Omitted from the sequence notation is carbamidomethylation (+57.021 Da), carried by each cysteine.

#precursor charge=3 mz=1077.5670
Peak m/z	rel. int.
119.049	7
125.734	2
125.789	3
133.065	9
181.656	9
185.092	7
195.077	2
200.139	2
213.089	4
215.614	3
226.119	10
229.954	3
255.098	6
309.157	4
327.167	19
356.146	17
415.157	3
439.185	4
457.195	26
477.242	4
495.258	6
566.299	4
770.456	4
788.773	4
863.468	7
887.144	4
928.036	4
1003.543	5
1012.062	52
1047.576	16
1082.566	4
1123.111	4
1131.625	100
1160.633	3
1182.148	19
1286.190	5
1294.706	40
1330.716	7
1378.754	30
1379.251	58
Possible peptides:
* [Acetyl]-TETTPAPQTPAAPAGPAQSFVLERPIQTVGR (0.60)
Observed mass: 3229.679 Da
Fragment assignments: 770.456 [y7], 1012.062 [y19 2+], 1047.576 [y20 2+], 1131.625 [y22 2+], 1182.148 [y23 2+], 1294.706 [y25 2+], 1378.754 [y27 2+], 1003.543 [y19-NH3 2+], 1123.111 [y22-NH3 2+], 1286.190 [y25-NH3 2+], 255.098 [b2-H2O], 356.146 [b3-H2O], 457.195 [b4-H2O], 226.119 [int. PQ], 309.157 [int. PQT-H2O], 327.167 [int. PQT], 495.258 [int. PAPQT], 566.299 [int. PQTPAA], 1379.251 [y27 2+ isotope]

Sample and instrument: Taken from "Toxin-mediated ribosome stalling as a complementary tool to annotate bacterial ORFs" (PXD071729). organism=Mycobacterium tuberculosis H37Rv. Proteolysis: trypsin. Run on Orbitrap Eclipse.